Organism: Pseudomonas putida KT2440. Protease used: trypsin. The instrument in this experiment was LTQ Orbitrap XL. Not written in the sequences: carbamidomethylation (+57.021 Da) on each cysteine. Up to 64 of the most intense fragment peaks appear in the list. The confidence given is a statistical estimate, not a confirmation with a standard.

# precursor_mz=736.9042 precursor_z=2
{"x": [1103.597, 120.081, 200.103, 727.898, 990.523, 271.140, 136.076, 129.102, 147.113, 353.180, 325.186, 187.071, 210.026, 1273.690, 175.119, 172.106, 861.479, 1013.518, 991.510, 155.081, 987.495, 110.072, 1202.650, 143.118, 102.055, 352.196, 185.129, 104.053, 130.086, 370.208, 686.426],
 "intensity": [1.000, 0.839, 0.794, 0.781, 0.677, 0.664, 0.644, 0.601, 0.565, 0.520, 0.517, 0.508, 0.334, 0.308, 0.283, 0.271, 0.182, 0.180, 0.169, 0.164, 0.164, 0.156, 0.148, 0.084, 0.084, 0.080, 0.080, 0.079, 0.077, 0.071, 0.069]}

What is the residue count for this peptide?
Number of residues: 13.

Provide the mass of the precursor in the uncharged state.
1471.794 Da, the result of (m/z minus 1.00728) times 2.

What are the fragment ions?
147.113 = y1 +K, 861.479 = y7, 990.523 = y8 +E, 1103.597 = y9 +I, 1202.650 = y10 +V, 1273.690 = y11 +A, 200.103 = b2 +QA, 271.140 = b3 +A, 370.208 = b4 +V, 129.102 = y1-H2O, 130.086 = y1-NH3, 352.196 = b4-H2O, 353.180 = b4-NH3, 172.106 = a2, 727.898 = precursor-H2O 2+, 102.055 = imm(E), 104.053 = imm(M)

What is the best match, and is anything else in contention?
#1 QAAVIEEMLELVK [firm]